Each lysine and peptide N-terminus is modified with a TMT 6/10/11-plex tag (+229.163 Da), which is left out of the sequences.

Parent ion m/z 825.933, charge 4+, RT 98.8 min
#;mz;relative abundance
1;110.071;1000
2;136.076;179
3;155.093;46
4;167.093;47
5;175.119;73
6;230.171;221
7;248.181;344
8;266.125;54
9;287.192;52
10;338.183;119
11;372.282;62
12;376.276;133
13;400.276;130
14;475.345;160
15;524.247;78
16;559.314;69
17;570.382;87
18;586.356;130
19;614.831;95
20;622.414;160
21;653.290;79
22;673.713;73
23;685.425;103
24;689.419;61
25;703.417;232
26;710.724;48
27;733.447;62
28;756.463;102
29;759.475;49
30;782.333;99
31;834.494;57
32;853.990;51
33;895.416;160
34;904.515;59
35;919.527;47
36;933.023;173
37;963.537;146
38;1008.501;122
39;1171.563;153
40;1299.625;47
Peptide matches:
1. GIWVAYEKPGFTGHQYLLEEGEYR 99%
Formula: C149[13C]8H228N34[15N]2O42; Intensity explained: 69%; Protein match: Beta/gamma crystallin domain-containing protein 1 (CRYBG1, Q9Y4K1); Protein positions: 1679-1702
Marked peaks: 175.119 [y(1)]; 338.183 [y(2)]; 524.247 [y(4)]; 653.290 [y(5)]; 782.333 [y(6)]; 895.416 [y(7)]; 1008.501 [y(8)]; 1171.563 [y(9)]; 1299.625 [y(10)]; 287.192 [b(1)]; 400.276 [b(2)]; 586.356 [b(3)]; 685.425 [b(4)]; 756.463 [b(5)]; 919.527 [b(6)]; 703.417 [b(8)++]; 853.990 [b(11)++]; 904.515 [b(12)++]; 933.023 [b(13)++]; 710.724 [b(15)+++]; 372.282 [a(2)]; 266.125 [HQ internal]; 110.071 [immonium H]; 136.076 [immonium Y]; 230.171 [cleaved tag]

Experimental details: This one is from Homo sapiens. Recorded for this sample: strain: HUDEP2; material: cells; mixed conditions: wild type and HBB knockout. Proteins were proteolysed with trypsin. Data were collected with HCD fragmentation on LTQ Orbitrap.